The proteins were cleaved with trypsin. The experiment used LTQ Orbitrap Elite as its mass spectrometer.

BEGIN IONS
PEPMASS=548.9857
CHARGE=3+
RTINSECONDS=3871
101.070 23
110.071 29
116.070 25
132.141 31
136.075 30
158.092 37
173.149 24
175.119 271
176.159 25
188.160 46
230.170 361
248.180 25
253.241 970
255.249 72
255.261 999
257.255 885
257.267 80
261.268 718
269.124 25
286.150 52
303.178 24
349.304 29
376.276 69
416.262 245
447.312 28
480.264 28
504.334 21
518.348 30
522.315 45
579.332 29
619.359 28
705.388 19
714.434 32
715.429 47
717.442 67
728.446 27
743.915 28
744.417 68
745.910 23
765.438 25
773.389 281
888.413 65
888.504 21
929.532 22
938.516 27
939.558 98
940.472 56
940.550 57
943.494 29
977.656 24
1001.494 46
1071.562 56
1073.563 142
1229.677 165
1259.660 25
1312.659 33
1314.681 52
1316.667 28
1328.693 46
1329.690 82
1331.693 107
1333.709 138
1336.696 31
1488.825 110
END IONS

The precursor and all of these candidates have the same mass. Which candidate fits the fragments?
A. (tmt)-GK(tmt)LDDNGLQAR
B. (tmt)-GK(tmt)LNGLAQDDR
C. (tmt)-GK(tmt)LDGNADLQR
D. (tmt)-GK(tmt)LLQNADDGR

C: (tmt)-GK(tmt)LDGNADLQR.

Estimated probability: 99%
Ion assignments: tag ion 230.170, y(7) 773.389, y(1) 175.119, y(3) 416.262, b(8) 1229.677, y(8) 888.413, y(2)-NH3 286.150, y(9) 1001.494, b(6)²⁺ 522.315, y(1)-NH3 158.092, y(2) 303.178, imm(Q) 101.070